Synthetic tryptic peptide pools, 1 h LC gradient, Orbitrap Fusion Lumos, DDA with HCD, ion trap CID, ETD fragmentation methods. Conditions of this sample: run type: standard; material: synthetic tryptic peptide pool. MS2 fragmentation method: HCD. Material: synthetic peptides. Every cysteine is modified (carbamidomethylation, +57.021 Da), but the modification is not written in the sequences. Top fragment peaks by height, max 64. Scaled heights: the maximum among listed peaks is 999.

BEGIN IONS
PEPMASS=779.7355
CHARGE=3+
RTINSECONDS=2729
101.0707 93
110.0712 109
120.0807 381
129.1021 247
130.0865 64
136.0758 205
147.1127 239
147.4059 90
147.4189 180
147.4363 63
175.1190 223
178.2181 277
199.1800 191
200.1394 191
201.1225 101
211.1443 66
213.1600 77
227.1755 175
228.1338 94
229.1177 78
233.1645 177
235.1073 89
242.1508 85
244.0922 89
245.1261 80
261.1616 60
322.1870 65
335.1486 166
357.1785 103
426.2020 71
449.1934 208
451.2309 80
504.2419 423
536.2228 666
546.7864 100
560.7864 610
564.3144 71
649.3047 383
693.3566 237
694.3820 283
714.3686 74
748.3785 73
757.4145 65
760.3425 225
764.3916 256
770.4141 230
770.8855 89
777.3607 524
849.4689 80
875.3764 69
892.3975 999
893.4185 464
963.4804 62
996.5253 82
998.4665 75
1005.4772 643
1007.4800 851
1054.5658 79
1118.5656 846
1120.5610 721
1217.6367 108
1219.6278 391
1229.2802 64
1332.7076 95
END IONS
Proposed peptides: {"AIHELEAENLVLIDQLSNCR": 0.99}
Backbone bonds with an ion: 16 of 19
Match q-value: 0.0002
Neutral mass: 2336.185 Da
Specificity: one end was not made by the enzyme
Assigned peaks: 101.07 [Imm-Q], 110.07 [Imm-H], 175.12 [y1], 199.18 [int. LI-CO], 200.14 [int. NL-CO], 201.12 [int. LS], 213.16 [int. LV], 227.18 [int. LI], 228.13 [int. NL], 229.12 [int. ID], 242.15 [int. QL], 244.09 [int. EN], 322.19 [b3], 335.15 [y2], 357.18 [int. ENL], 449.19 [y3], 451.23 [b4], 504.24 [b9++], 536.22 [y4], 560.79 [b10++], 564.31 [b5], 649.30 [y5], 693.36 [b6], 714.37 [y12-NH3++], 760.34 [y6-NH3], 764.39 [b7], 777.36 [y6], 875.38 [y7-NH3], 892.40 [y7], 1005.48 [y8], 1007.48 [b9], 1118.57 [y9], 1120.56 [b10], 1217.64 [y10], 1219.63 [b11], 1332.71 [b12]